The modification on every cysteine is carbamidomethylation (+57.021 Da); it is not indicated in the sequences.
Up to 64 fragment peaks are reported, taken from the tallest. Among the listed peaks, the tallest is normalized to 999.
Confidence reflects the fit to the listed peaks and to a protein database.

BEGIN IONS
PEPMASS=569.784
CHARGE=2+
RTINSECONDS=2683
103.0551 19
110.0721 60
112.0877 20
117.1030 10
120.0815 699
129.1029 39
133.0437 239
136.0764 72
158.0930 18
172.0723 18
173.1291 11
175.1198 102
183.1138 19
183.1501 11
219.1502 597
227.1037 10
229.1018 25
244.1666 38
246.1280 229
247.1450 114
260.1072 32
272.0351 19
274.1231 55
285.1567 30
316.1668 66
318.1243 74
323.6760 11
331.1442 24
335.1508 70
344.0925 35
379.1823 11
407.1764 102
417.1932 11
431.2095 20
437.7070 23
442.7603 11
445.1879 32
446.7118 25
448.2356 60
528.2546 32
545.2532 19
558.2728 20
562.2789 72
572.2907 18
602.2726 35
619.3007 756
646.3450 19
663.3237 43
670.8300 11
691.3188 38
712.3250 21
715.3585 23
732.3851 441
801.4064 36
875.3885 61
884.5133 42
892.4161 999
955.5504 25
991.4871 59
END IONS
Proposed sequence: FVCLGNICR
Probability correct: 0.99
Other contenders: -
Mods: only the fixed ones
Molecular formula: C48H79N15O13S2
Calculated mass: 1137.5423 Da
Explained intensity: 86%
Cleavages seen: 8 of 8
Protein: Low molecular weight phosphotyrosine protein phosphatase (ACP1, P24666)
Position in protein: 11-19
Annotated peaks:
892.42,y7
619.30,y5
120.08,imm F
219.15,a2
732.39,y6
133.04,imm C(cam)
246.13,int CL-CO
247.15,b2
407.18,b3
175.12,y1
318.12,y2-NH3
562.28,y4
335.15,y2
875.39,y7-NH3
448.24,y3
991.49,y8
274.12,int CL
602.27,y5-NH3
445.19,int CLGN
260.11,int VC
285.16,int LGN
446.71,y7(2+)
331.14,int CLG
715.36,y6-NH3
431.21,y3-NH3
112.09,imm R-NH3
545.25,y4-NH3
158.09,y1-NH3
172.07,int GN
379.18,a3

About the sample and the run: Species: Homo sapiens. Experimental condition: strain: HEK293; material: cells; fraction: 13. Tandem mass spectra were obtained by HCD.